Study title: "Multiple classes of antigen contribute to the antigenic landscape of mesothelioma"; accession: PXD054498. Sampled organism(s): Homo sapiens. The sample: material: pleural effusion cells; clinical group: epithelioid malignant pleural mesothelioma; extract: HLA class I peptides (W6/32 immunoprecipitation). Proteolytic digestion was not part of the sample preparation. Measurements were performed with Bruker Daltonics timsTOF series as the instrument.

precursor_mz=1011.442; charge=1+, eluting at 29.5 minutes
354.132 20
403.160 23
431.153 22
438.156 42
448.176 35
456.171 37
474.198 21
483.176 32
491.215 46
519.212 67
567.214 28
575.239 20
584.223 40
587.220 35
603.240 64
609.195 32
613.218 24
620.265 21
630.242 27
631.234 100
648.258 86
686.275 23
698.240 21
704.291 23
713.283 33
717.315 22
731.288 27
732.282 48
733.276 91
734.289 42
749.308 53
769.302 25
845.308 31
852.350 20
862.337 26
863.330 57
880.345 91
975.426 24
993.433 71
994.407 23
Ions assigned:
431.153 b4-NH3+
448.176 b4+
491.215 a5+
519.212 b5+
620.265 a6+
630.242 b6-H2O+
631.234 b6-NH3+
648.258 b6+
717.315 y7-H2O+
731.288 b7-H2O+
732.282 b7-NH3+
749.308 b7+
852.350 a8+
862.337 b8-H2O+
863.330 b8-NH3+
880.345 b8+
993.433 precursor-H2O+
994.407 precursor-NH3+
Possible identities:
* FEGNAETML - 0.99
Calculated mass: 1010.4379 Da; Share of listed intensity explained: 54%; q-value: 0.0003; Source protein: Probable thioesterase PNKD (PNKD, Q8N490); Taxon: Homo sapiens; Neutral mass: 1010.435 Da